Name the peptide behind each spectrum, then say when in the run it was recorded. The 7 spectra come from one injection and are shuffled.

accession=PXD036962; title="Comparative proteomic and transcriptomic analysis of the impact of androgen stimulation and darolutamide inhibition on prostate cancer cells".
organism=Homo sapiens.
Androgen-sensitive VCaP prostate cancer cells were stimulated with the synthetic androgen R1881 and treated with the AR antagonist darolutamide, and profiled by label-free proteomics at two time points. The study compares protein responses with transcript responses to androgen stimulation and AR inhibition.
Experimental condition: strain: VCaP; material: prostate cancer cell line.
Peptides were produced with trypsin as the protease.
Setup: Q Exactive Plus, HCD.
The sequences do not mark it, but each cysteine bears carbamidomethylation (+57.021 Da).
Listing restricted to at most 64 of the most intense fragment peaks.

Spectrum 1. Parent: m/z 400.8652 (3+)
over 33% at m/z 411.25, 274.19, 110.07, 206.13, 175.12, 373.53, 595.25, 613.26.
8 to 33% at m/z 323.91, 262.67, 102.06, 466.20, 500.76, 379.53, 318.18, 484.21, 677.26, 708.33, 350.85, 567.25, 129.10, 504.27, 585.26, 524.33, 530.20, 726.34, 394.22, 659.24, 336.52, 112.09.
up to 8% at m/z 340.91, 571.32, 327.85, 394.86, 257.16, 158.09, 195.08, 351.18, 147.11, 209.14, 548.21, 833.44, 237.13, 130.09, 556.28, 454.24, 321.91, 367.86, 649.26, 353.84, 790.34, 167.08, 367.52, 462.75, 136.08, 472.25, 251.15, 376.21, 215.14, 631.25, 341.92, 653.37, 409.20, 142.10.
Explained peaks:
mz,ion
175.12,y(1) +R
274.19,y(2) +V
411.25,y(3) +H
206.13,y(3)²⁺
524.33,y(4) +L
262.67,y(4)²⁺
653.37,y(5) +E
462.75,y(7)²⁺ +RD
548.21,b(4)
677.26,b(5) +E
790.34,b(6) +L
158.09,y(1)-NH3
257.16,y(2)-NH3
394.22,y(3)-NH3
318.18,y(5)-H2O²⁺
454.24,y(7)-NH3²⁺
484.21,b(4)-CH4SO
530.20,b(4)-H2O
613.26,b(5)-CH4SO
659.24,b(5)-H2O
726.34,b(6)-CH4SO
102.06,a(1)
649.26,a(5)
379.53,parent-CH4SO³⁺
394.86,parent-H2O³⁺
209.14,internal HV-CO
237.13,internal HV
251.15,internal LH
110.07,Imm-H
112.09,Imm-R-NH3
Possible peptides:
- EM(+15.99)RDELHVR (secure)
Eluted at 22.7 min

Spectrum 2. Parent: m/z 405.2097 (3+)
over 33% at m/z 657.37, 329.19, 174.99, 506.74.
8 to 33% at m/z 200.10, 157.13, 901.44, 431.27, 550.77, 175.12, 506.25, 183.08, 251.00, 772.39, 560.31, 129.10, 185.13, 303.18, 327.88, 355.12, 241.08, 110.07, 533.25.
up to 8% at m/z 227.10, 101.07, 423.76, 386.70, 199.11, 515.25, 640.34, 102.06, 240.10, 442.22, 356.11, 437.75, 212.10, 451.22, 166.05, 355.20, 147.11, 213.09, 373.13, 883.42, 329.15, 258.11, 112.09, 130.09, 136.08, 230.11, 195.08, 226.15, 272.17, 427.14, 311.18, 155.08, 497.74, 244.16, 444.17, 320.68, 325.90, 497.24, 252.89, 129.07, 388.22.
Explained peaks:
mz,ion
175.12,y(1) +R
303.18,y(2) +Q
431.27,y(3) +K
560.31,y(4) +E
657.37,y(5) +P
329.19,y(5)²⁺
772.39,y(6) +D
386.70,y(6)²⁺
901.44,y(7) +E
451.22,y(7)²⁺
515.25,y(8)²⁺ +Q
550.77,y(9)²⁺ +A
185.13,b(2) +IA
640.34,y(5)-NH3
320.68,y(5)-NH3²⁺
883.42,y(7)-H2O
442.22,y(7)-H2O²⁺
506.25,y(8)-H2O²⁺
506.74,y(8)-NH3²⁺
157.13,a(2)
199.11,internal PE-CO
200.10,internal AQ
213.09,internal DP
227.10,internal PE
230.11,internal QE-CO
240.10,internal QE-H2O
258.11,internal QE
329.15,internal AQE
355.12,internal QED-H2O
355.20,internal PEK
373.13,internal QED
444.17,internal AQED
101.07,Imm-Q
102.06,Imm-E
112.09,Imm-R-NH3
Possible peptides:
- IAQEDPEKQR (secure)
Eluted at 18.9 min

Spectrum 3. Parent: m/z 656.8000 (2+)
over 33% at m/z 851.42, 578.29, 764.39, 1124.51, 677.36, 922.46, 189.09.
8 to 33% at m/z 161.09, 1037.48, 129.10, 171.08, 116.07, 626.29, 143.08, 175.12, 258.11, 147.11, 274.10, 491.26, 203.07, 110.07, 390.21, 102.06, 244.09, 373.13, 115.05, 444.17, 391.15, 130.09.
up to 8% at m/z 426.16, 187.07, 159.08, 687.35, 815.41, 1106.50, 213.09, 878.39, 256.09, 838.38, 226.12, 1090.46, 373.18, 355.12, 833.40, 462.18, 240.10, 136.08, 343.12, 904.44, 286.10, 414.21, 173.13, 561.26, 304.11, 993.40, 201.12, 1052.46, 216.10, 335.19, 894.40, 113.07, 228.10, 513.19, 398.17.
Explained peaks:
mz,ion
175.12,y(1) +R
390.21,y(3) +SQ
491.26,y(4) +T
578.29,y(5) +S
677.36,y(6) +V
764.39,y(7) +S
851.42,y(8) +S
922.46,y(9) +A
1037.48,y(10) +D
1124.51,y(11) +S
189.09,b(2) +ST
391.15,b(4) +SD
462.18,b(5) +A
373.18,y(3)-NH3
561.26,y(5)-NH3
833.40,y(8)-H2O
904.44,y(9)-H2O
1106.50,y(11)-H2O
171.08,b(2)-H2O
258.11,b(3)-H2O
373.13,b(4)-H2O
444.17,b(5)-H2O
161.09,a(2)
159.08,internal AS
187.07,internal DA
203.07,internal SD
216.10,internal SQ
256.09,internal SDA-H2O
274.10,internal SDA
286.10,internal TSD-H2O
304.11,internal TSD
Possible peptides:
- STSDASSVSTSQR (secure)
Eluted at 19.6 min

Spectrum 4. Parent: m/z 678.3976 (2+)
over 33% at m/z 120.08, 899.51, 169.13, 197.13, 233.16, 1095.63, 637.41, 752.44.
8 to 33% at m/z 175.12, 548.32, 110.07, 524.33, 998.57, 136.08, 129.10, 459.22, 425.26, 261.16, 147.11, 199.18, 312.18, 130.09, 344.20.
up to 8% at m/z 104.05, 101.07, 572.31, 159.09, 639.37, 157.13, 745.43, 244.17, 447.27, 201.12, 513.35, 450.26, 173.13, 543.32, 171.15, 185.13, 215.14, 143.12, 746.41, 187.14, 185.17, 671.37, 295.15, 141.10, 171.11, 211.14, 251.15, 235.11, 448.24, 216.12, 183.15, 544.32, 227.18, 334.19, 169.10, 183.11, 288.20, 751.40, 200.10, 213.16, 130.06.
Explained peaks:
mz,ion
175.12,y(1) +R
312.18,y(2) +H
425.26,y(3) +I
524.33,y(4) +V
637.41,y(5) +I
752.44,y(6) +D
899.51,y(7) +F
450.26,y(7)²⁺
998.57,y(8) +V
1095.63,y(9) +P
548.32,y(9)²⁺
261.16,b(2) +FL
295.15,y(2)-NH3
233.16,a(2)
169.13,internal PV-CO
183.15,internal LP-CO
185.17,internal IV-CO
197.13,internal PV
211.14,internal LP
213.16,internal IV
251.15,internal IH
344.20,internal PVF
459.22,internal PVFD
572.31,internal PVFDI
671.37,internal PVFDIV
110.07,Imm-H
120.08,Imm-F
Possible peptides:
- FLPVFDIVIHR (secure)
Eluted at 87.8 min

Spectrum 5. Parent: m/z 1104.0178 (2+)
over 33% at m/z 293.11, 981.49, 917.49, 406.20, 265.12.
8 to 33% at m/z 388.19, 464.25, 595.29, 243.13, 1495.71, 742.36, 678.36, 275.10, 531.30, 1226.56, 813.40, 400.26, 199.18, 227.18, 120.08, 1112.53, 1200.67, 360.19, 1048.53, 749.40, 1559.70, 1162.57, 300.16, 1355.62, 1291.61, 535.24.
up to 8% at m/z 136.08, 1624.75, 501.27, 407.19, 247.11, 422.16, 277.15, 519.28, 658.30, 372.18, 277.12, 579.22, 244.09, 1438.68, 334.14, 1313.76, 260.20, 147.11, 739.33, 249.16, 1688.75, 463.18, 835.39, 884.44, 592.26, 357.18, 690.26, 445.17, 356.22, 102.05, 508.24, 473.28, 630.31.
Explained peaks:
mz,ion
147.11,y(1) +K
260.20,y(2) +L
464.25,y(4) +GM(+15.99)
595.29,y(5) +M
742.36,y(6) +F
813.40,y(7) +A
884.44,y(8) +A
981.49,y(9) +P
1112.53,y(10) +M
1355.62,y(12) +EN
1559.70,y(14) +GF
1688.75,y(15) +E
293.11,b(2) +EY
406.20,b(3) +I
519.28,b(4) +I
400.26,y(4)-CH4SO
531.30,y(5)-CH4SO
678.36,y(6)-CH4SO
749.40,y(7)-CH4SO
917.49,y(9)-CH4SO
1048.53,y(10)-CH4SO
1162.57,y(11)-CH4SO
1291.61,y(12)-CH4SO
1438.68,y(13)-CH4SO
1495.71,y(14)-CH4SO
1624.75,y(15)-CH4SO
275.10,b(2)-H2O
388.19,b(3)-H2O
501.27,b(4)-H2O
102.05,a(1)
265.12,a(2)
199.18,internal II-CO
227.18,internal II
243.13,internal IE
244.09,internal EN
249.16,internal YI-CO
277.15,internal YI
300.16,internal IEG
334.14,internal EGF
356.22,internal IIE
120.08,Imm-F
136.08,Imm-Y
Possible peptides:
- EYIIEGFENMPAAFMGM(+15.99)LK (secure)
Eluted at 101.1 min

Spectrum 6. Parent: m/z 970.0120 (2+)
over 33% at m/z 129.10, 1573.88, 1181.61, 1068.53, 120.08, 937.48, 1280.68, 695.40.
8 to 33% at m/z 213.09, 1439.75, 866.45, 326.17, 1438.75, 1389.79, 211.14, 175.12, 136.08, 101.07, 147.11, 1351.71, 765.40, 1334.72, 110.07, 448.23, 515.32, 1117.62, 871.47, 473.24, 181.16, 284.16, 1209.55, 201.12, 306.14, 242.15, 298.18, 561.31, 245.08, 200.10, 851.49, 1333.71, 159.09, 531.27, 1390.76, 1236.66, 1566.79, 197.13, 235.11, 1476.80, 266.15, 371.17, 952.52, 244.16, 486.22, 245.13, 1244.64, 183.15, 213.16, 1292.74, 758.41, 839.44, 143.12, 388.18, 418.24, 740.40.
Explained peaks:
mz,ion
175.12,y(1) +R
448.23,y(3) +WS
561.31,y(4) +I
765.40,y(6) +GF
866.45,y(7) +T
937.48,y(8) +A
1068.53,y(9) +M
1181.61,y(10) +L
1280.68,y(11) +V
1351.71,y(12) +A
1438.75,y(13) +S
201.12,b(2) +LS
758.41,b(8)
1333.71,y(12)-H2O
284.16,b(3)-H2O
740.40,b(8)-H2O
200.10,internal AQ
213.16,internal VL
245.13,internal LM
306.14,internal TGF
388.18,internal STAQ
101.07,Imm-Q
120.08,Imm-F
159.09,Imm-W
1439.75,y(13) iso1
Possible peptides:
- LSTAQSAVLMATGFIWSR (secure)
Eluted at 101.6 min

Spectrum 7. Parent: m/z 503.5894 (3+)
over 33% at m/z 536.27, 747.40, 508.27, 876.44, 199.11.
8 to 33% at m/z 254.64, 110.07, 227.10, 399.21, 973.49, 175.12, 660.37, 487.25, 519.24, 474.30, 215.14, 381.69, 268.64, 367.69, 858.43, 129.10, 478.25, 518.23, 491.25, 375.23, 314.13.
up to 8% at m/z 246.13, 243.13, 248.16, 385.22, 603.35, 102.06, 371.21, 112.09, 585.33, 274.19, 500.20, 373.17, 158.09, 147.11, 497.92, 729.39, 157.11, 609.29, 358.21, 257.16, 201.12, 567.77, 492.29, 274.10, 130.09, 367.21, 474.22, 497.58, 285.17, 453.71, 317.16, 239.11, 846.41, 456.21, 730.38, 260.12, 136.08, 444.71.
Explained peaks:
mz,ion
175.12,y(1) +R
274.19,y(2) +V
375.23,y(3) +T
474.30,y(4) +V
603.35,y(5) +E
660.37,y(6) +G
747.40,y(7) +S
876.44,y(8) +E
973.49,y(9) +P
487.25,y(9)²⁺
285.17,b(2) +RQ
399.21,b(3) +N
536.27,b(4) +H
268.64,b(4)²⁺
317.16,b(5)²⁺ +P
381.69,b(6)²⁺ +E
453.71,b(8)²⁺ +SG
518.23,b(9)²⁺ +E
567.77,b(10)²⁺ +V
157.11,y(1)-H2O
158.09,y(1)-NH3
257.16,y(2)-NH3
358.21,y(3)-NH3
585.33,y(5)-H2O
729.39,y(7)-H2O
858.43,y(8)-H2O
478.25,y(9)-H2O²⁺
519.24,b(4)-NH3
260.12,b(4)-NH3²⁺
373.17,b(6)-NH3²⁺
444.71,b(8)-H2O²⁺
609.29,b(11)-H2O²⁺
371.21,a(3)
508.27,a(4)
497.58,parent-H2O³⁺
497.92,parent-NH3³⁺
199.11,internal PE-CO
201.12,internal VT
227.10,internal PE
274.10,internal ESG
314.13,internal PES
500.20,internal PESGE
102.06,Imm-E
110.07,Imm-H
112.09,Imm-R-NH3
Possible peptides:
- RQNHPESGEVTVR (secure)
Eluted at 19.9 min